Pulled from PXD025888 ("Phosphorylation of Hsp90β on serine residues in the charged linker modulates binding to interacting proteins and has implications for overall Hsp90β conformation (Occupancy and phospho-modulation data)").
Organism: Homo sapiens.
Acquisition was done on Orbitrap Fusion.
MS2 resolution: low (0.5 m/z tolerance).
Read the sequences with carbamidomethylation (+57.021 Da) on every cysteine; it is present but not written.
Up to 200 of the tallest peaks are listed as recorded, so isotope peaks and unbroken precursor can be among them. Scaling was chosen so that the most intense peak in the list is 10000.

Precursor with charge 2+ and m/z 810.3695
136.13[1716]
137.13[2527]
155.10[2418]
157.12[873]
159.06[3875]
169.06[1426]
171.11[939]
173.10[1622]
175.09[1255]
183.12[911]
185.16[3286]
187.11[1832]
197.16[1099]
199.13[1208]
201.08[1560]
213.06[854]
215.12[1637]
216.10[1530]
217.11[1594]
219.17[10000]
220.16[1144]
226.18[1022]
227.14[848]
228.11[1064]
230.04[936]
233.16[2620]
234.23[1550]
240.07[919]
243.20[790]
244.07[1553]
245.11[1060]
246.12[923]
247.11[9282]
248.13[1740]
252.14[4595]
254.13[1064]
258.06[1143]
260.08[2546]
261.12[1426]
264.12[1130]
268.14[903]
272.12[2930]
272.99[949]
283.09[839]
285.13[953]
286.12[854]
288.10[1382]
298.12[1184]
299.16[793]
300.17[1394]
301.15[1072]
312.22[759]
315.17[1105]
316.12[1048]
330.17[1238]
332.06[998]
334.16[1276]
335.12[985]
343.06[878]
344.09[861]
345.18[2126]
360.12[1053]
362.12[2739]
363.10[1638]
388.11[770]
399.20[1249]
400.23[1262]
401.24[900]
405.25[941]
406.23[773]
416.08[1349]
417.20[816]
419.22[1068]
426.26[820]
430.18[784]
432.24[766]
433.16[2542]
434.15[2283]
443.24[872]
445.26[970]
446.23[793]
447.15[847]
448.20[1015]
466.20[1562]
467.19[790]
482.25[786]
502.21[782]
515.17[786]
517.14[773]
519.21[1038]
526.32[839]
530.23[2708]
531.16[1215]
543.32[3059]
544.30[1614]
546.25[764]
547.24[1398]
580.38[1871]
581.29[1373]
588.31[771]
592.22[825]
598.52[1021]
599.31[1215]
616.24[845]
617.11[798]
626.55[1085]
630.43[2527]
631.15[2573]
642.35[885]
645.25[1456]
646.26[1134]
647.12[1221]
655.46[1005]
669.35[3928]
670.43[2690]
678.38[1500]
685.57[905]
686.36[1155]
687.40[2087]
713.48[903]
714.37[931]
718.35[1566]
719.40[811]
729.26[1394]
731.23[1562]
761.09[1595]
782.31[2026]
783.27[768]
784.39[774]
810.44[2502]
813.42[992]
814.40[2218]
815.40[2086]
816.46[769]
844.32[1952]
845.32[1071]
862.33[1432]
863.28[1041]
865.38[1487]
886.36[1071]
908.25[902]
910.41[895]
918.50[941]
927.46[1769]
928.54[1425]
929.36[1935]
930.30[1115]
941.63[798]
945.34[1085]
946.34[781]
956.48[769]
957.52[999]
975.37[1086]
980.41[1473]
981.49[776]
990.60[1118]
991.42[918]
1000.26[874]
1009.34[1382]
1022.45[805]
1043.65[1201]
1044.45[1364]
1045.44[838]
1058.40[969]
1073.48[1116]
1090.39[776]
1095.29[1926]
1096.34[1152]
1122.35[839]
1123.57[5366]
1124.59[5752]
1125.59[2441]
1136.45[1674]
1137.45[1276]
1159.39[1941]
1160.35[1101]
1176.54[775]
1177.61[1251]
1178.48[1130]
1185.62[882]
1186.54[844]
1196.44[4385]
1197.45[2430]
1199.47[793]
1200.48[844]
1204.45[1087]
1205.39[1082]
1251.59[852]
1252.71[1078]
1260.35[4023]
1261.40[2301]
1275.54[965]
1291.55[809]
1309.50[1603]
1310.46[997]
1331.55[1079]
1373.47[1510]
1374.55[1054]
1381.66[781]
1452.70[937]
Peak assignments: 137.13 is y1-H2O+, 155.10 is y1+, 219.17 is a2+, 247.11 is b2+, 252.14 is y2+, 360.12 is b3+, 399.20 is y3+, 443.24 is b4-H2O+, 530.23 is y4+, 531.16 is y4+ isotope, 645.25 is y5+, 782.31 is y6+, 783.27 is y6+ isotope, 929.36 is y7+, 930.30 is y7+ isotope, 975.37 is b8+, 1044.45 is y8+, 1045.44 is y8+ isotope, 1090.39 is b9+, 1159.39 is y9+, 1160.35 is y9+ isotope, 1260.35 is y10+, 1261.40 is y10+ isotope, 1373.47 is y11+, 1374.55 is y11+ isotope
Top candidate: VFITDDFHDMM(ox)PK(+8) [95%]
Elemental formula: C66[13C]6H106N14[15N]2O22S2
Calculated mass: 1618.7251 Da
Precursor mass error: -0.4 ppm
Share of listed intensity explained: 20%
Bond coverage: 11 of 12
Species: Homo sapiens
Observed mass: 1618.724 Da